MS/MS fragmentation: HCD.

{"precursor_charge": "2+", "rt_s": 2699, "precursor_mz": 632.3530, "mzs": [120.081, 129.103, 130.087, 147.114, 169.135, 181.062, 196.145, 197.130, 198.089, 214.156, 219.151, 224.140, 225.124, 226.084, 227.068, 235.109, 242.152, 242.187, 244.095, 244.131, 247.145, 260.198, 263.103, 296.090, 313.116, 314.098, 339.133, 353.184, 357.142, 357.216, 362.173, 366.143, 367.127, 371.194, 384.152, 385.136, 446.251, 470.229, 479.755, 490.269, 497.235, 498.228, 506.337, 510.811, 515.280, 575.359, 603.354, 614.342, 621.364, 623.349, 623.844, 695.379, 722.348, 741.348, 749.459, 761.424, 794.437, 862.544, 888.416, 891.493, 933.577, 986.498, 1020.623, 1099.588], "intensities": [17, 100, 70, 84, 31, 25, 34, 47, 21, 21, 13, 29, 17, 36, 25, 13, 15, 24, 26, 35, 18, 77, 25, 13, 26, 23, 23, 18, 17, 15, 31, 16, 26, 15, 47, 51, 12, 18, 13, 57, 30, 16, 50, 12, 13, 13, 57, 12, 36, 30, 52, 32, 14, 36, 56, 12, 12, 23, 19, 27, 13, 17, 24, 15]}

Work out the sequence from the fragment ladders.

Precursor record: m/z 632.3530 | charge 2+ | neutral mass 1262.691 Da.

y series, C-terminal end first, starting from the mass of water plus a proton (19.018):
y1 147.114: +128.096 = K
y2 260.198: +113.084 = L/I
y4 506.337: +246.139 = a gap that fits F + V (order open)
y5 621.364: +115.027 = D
y6 749.459: +128.095 = K
y7 862.544: +113.085 = L/I
y8 933.577: +71.033 = A
y9 1020.623: +87.046 = S
Whole peptide (MH+) minus the last y ion: 243.08 = a gap that fits D + Q, or E + N (order open)

Partial sequence: <gap 243.08>SALKD<gap 246.139>LK. Each L may be isoleucine.

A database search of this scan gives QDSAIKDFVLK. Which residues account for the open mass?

Gap 243.08 -> QD (243.086)
Gap 246.139 -> FV (246.137)
Peptide mass: 1262.687 Da (calculated).

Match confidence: very strong, 99%
Identified fragments: 129.103: y1-H2O, 147.114: y1, 260.198: y2, 130.087: y1-NH3, 490.269: internal KDFV, 603.354: y5-H2O, 749.459: y6, 623.844: precursor-NH3^2, 385.136: b4-NH3, 506.337: y4, 384.152: b4-H2O, 226.084: b2-H2O, 741.348: b7-NH3, 621.364: y5, 244.131: internal KD, 362.173: internal DFV, 623.349: precursor-H2O^2, 497.235: b5-H2O, 244.095: b2, 313.116: b3-H2O, 227.068: b2-NH3, 263.103: internal DF, 242.187: y2-H2O, 1020.623: y9, 314.098: b3-NH3, 862.544: y7, 888.416: b8-NH3, 247.145: internal FV, 986.498: b9-H2O, 120.081: imm F, 498.228: b5-NH3, 1099.588: b10-H2O, 357.216: internal IKD, 219.151: internal FV-CO, 235.109: internal DF-CO, 933.577: y8, 510.811: y9^2